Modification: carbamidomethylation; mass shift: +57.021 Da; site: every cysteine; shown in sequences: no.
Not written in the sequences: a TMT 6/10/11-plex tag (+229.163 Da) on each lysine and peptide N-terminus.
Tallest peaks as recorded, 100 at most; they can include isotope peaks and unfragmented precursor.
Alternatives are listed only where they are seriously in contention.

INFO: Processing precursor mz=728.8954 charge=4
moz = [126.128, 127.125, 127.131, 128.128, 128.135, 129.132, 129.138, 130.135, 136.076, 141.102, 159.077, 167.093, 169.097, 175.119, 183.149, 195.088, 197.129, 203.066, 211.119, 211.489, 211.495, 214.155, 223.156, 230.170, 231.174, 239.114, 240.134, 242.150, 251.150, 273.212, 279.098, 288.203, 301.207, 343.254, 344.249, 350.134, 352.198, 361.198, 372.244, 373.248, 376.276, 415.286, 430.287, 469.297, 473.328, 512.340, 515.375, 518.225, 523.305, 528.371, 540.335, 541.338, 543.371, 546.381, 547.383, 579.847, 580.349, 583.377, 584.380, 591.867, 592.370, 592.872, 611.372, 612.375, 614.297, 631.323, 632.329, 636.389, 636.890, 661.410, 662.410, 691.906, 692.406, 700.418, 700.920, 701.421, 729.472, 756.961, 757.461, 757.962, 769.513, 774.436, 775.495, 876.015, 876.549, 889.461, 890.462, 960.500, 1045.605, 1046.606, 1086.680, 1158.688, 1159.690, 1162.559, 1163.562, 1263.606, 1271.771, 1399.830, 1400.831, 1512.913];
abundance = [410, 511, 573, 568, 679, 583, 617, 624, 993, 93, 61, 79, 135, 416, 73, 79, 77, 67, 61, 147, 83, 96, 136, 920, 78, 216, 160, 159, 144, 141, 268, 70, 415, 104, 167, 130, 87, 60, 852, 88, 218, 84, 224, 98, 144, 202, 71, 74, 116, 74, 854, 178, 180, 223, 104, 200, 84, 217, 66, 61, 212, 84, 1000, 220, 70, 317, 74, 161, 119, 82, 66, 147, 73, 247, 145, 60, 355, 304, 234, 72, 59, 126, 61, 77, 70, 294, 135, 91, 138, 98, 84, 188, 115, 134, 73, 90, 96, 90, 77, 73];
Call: AAPAAYDASDTHLQILGKPVMER
How sure: 0.99
Explained intensity: 86%; Bond coverage: 17 of 22; Protein's organism: Mus musculus
Explained peaks:
  126.128 reporter ion
  127.125 reporter ion
  127.131 reporter ion
  128.128 reporter ion
  128.135 reporter ion
  129.132 reporter ion
  129.138 reporter ion
  130.135 reporter ion
  136.076 imm. Y
  141.102 internal-AP-CO
  159.077 internal-AS
  169.097 internal-AP
  175.119 y1
  197.129 internal-PV
  203.066 internal-SD
  211.119 internal-TH-CO
  214.155 internal-LQ-CO
  223.156 internal-HL-CO
  230.170 whole tag
  231.174 whole tag M+1
  239.114 internal-TH
  240.134 internal-APA
  242.150 internal-LQ
  251.150 internal-HL
  273.212 a1
  279.098 internal-YD
  301.207 b1
  344.249 a2
  350.134 internal-AYD
  352.198 internal-THL
  372.244 b2
  373.248 b2 M+1
  415.286 internal-GK
  469.297 b3
  512.340 a4
  518.225 internal-PAAYD
  523.305 y7²⁺
  528.371 internal-LGK
  540.335 b4
  541.338 b4 M+1
  579.847 y8²⁺
  580.349 y8²⁺ M+1
  583.377 a5
  584.380 a5 M+1
  611.372 b5
  612.375 b5 M+1
  614.297 y5-NH3
  631.323 y5
  632.329 y5 M+1
  636.389 y9²⁺
  636.890 y9²⁺ M+1
  691.906 y10-NH3²⁺
  692.406 y10-NH3²⁺ M+1
  700.418 y10²⁺
  700.920 y10²⁺ M+1
  701.421 y10²⁺ M+2
  756.961 y11²⁺
  757.461 y11²⁺ M+1
  757.962 y11²⁺ M+2
  774.436 b6
  876.015 y13²⁺
  889.461 b7
  890.462 b7 M+1
  960.500 b8
  1045.605 y7
  1046.606 y7 M+1
  1158.688 y8
  1159.690 y8 M+1
  1162.559 b10
  1163.562 b10 M+1
  1263.606 b11
  1271.771 y9
  1399.830 y10
  1400.831 y10 M+1
  1512.913 y11

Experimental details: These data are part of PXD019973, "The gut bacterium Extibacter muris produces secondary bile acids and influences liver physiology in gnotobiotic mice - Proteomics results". The biological material was derived from Mus musculus. The digest was prepared with trypsin. What were the spectra measured on? Q Exactive HF.